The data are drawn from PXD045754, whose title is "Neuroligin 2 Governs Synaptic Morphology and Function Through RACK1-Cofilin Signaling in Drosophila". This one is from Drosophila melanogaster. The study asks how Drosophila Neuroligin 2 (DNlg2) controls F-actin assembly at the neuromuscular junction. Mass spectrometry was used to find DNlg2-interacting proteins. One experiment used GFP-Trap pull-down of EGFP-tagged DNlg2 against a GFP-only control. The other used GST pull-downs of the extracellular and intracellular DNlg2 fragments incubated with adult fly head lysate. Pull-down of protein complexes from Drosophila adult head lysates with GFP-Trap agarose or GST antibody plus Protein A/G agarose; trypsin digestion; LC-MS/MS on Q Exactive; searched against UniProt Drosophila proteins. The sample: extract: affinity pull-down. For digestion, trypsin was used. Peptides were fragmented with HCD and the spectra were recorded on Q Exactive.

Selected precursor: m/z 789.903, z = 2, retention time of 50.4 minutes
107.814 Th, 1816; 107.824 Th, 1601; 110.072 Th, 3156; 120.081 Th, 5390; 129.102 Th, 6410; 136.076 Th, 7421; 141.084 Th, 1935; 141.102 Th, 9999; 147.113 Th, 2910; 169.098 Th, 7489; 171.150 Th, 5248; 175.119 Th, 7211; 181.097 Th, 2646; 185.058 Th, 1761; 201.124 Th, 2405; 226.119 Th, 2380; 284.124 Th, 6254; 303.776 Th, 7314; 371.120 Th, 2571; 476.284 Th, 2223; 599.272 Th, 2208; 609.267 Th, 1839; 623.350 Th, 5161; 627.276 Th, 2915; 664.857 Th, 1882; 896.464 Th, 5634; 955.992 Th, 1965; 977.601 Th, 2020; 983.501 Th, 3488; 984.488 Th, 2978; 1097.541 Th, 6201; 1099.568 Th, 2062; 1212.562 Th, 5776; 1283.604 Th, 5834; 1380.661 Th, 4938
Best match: VVPADNSC(cam)LFTSIR
Reliability: 99%
Not ruled out: nothing close
PTMs: carbamidomethylation on C8; Elemental formula: C68H111N19O22S; Calculated monoisotopic mass: 1577.7872 Da; Bonds covered: 9 of 13; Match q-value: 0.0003; Taxon: Drosophila melanogaster; Residues whose order the peaks leave open: C8-L9, T11-I13
Ion assignments: 120.081 (immonium F); 171.150 (a2); 175.119 (y1); 284.124 (internal PAD); 476.284 (y4); 623.350 (y5); 896.464 (y7); 983.501 (y8); 1097.541 (y9); 1212.562 (y10); 1283.604 (y11); 1380.661 (y12)